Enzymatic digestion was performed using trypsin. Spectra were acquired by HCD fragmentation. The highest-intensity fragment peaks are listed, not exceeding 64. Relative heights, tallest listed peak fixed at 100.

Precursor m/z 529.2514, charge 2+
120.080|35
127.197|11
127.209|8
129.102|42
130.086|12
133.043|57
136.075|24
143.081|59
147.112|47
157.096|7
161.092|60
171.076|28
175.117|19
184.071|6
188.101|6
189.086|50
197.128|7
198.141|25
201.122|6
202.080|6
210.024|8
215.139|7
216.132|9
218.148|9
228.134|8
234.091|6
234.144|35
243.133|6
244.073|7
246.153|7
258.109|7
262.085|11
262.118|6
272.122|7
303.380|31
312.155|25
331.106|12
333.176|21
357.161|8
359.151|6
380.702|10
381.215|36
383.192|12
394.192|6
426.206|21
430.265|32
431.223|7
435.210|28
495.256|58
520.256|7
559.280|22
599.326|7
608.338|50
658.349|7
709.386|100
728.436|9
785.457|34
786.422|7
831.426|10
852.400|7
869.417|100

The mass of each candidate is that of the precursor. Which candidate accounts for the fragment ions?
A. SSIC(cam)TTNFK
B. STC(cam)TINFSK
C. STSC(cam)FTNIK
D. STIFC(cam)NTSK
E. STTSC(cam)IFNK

Choice B (STC(cam)TINFSK). Number of matched b and y ions: 1 for A, 9 for B, 4 for C, 5 for D and 4 for E.

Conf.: 99%
Assigned peaks: y1 = 147.112; y2 = 234.144; y3 = 381.215; y4 = 495.256; y5 = 608.338; y6 = 709.386; y7 = 869.417; y7(2+) = 435.210; b2 = 189.086; y1-H2O = 129.102; y1-NH3 = 130.086; y2-H2O = 216.132; y7-H2O(2+) = 426.206; b2-H2O = 171.076; b3-H2O = 331.106; a2 = 161.092; int(TI-H2O) = 197.128; int(TI) = 215.139; int(IN) = 228.134; int(TC(cam)-CO) = 234.091; int(TC(cam)-H2O) = 244.073; int(TC(cam)) = 262.085; int(NF) = 262.118; imm. F = 120.080; imm. C(cam) = 133.043